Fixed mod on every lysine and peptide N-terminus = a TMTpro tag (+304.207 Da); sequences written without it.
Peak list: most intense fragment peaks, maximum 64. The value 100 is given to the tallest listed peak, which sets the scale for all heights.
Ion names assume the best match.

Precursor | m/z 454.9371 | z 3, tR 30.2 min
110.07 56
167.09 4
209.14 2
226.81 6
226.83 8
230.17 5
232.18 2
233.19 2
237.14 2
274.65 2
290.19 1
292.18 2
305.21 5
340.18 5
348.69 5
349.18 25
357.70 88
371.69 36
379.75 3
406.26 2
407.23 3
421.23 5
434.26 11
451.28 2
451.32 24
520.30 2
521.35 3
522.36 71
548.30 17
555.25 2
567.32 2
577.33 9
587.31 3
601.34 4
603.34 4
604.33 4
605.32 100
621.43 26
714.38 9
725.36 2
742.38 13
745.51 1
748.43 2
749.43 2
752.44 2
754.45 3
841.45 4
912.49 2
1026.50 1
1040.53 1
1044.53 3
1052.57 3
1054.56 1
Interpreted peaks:
110.07  imm H
209.14  int. HV-CO
237.14  int. HV
305.21  cleaved tag
371.69  b4²⁺
379.75  y4²⁺
406.26  a1
421.23  b5²⁺
434.26  b1
451.32  y1
520.30  a2
522.36  y2
548.30  b2
577.33  a3
587.31  b3-H2O
605.32  b3
621.43  y3
714.38  a4
725.36  b4-NH3
742.38  b4
841.45  b5
912.49  b6
Sequence: ENGHVAK (confidence 99%)
Formula: C47[13C]14H101N13[15N]4O17; Calculated monoisotopic mass: 1361.7912 Da; Precursor mass error: -1.3 ppm; Matched intensity: 68%; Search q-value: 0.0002; Precursor neutral mass: 1361.789 Da

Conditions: enzyme=trypsin. Instrument used: Orbitrap Fusion Lumos.